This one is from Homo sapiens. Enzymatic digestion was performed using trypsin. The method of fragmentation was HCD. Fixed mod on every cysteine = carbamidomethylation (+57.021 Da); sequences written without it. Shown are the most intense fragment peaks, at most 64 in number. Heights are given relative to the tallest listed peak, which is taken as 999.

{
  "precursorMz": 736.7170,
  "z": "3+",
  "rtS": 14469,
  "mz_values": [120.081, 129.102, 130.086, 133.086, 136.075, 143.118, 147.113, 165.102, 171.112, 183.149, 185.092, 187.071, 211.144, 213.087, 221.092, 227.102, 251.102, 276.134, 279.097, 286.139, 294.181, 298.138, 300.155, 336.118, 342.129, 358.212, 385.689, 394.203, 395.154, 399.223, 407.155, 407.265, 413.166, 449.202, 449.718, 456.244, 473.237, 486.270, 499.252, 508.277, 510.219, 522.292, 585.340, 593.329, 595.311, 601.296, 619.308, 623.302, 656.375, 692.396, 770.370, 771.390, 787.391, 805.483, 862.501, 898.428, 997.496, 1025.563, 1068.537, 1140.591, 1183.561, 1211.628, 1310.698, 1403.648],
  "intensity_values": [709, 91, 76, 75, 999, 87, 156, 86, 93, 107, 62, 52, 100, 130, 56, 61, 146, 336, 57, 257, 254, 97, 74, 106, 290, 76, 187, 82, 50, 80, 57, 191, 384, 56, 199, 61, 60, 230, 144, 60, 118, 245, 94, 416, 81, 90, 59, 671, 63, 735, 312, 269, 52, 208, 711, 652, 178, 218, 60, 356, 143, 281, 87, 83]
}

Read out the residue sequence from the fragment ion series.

At charge 3+, a precursor m/z of 736.7170 gives a neutral mass of 2207.129 Da.

y ladder, starting at 19.018 for water plus a proton, read from the C-terminus:
y1 147.113: +128.095 = K
y2 294.181: +147.068 = F
y3 407.265: +113.084 = L/I
y4 522.292: +115.027 = D
y5 593.329: +71.037 = A
y6 692.396: +99.067 = V
y7 805.483: +113.087 = L/I
y8 862.501: +57.018 = G
y9 1025.563: +163.062 = Y
y10 1140.591: +115.028 = D
y11 1211.628: +71.037 = A
y12 1310.698: +99.070 = V
Between the last y ion and the whole peptide (MH+): 897.44 = unidentified residues

With a proton (1.007) as the starting point, the b ladder from the N-terminus reads:
b2 213.087: +212.080 = a gap that could be D + P
b3 342.129: +129.042 = E
b4 413.166: +71.037 = A
b5 510.219: +97.053 = P
b6 623.302: +113.083 = L/I
b7 770.370: +147.068 = F
b8 898.428: +128.058 = Q
b9 997.496: +99.068 = V
b10 1068.537: +71.041 = A
b11 1183.561: +115.024 = D
b13 1403.648: +220.087 = a gap that could be G + Y

The steps fix <212.080>EAPLFQVADYGLVADLFK, where a mass stands for residues that they leave open. Leu and Ile weigh the same, so both are written L.

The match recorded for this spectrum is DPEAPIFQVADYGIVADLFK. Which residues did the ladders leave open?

212.080 Da is DP, whose residues add up to 212.080.
Whole peptide: calculated 2207.115 Da, measured 2207.129.

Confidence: 95%
Ion assignments: {"136.075": "imm(Y)", "692.396": "y6", "862.501": "y8", "120.081": "imm(F)", "623.302": "b6", "898.428": "b8", "593.329": "y5", "413.166": "b4", "1140.591": "y10", "276.134": "internal FQ", "770.370": "b7", "342.129": "b3", "1211.628": "y11", "286.139": "internal VAD", "294.181": "y2", "522.292": "y4", "486.270": "internal PIFQ", "1025.563": "y9", "805.483": "y7", "407.265": "y3", "997.496": "b9", "147.113": "y1", "251.102": "internal DY-CO", "1183.561": "b11", "213.087": "b2", "510.219": "b5", "183.149": "internal PI-CO", "336.118": "internal DYG", "211.144": "internal PI", "298.138": "internal PEA", "585.340": "internal PIFQV", "171.112": "internal VA", "129.102": "y1-H2O", "1310.698": "y12", "143.118": "internal VA-CO", "1403.648": "b13", "595.311": "a6", "399.223": "internal IVAD", "130.086": "y1-NH3", "358.212": "internal PIF", "300.155": "internal ADL", "656.375": "internal PIFQVA", "185.092": "a2", "227.102": "internal PE", "508.277": "internal PEAPI", "1068.537": "b10", "279.097": "internal DY", "407.155": "internal ADYG", "221.092": "internal YG", "449.202": "internal VADY", "187.071": "internal AD", "395.154": "b4-H2O"}